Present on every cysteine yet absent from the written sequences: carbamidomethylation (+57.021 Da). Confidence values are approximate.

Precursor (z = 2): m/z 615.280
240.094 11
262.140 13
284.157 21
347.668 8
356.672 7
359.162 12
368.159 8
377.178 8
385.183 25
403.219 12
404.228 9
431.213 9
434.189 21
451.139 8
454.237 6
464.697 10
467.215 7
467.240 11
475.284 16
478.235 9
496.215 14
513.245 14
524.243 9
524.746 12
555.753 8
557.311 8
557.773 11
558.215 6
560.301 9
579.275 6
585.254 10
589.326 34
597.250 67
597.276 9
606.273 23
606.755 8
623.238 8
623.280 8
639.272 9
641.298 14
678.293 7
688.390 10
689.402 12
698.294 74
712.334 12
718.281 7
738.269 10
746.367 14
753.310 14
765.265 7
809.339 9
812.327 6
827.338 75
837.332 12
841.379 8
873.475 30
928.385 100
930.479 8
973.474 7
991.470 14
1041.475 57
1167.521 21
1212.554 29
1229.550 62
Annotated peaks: {"y2": 262.14, "y4": 434.19, "y5": 597.25, "y6": 698.29, "y7": 827.34, "y8": 928.39, "y8^2+": 464.70, "y9": 1041.48, "b4": 403.22, "y3-H2O": 359.16, "y7-H2O": 809.34, "y10-H2O^2+": 555.75, "b3-H2O": 284.16, "parent-H2O^2+": 606.27, "parent-NH3^2+": 606.76, "parent": 1229.55, "int SITE": 431.21}
Peptide: TSITETYGDDK
Probability: 99%
Mods: none
Molecular formula: C51H80N12O23
Theoretical neutral mass: 1228.5459 Da
Intensity explained: 52%
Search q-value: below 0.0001
Protein match: Serine/threonine protein kinase KIN1 (KIN1, P13185)
Species: Saccharomyces cerevisiae
Observed mass: 1228.545 Da
Order not fixed by the main ion series: T1-S2, G8-D9, D10-K11

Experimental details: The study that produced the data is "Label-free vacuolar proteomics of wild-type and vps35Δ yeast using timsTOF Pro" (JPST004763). The sample was taken from Saccharomyces cerevisiae. The sample: strain: BY4741; material: isolated vacuoles; genotype: vps35 deletion; time: stationary phase. Digestion of the proteins employed trypsin. Analysis was carried out on timsTOF Pro.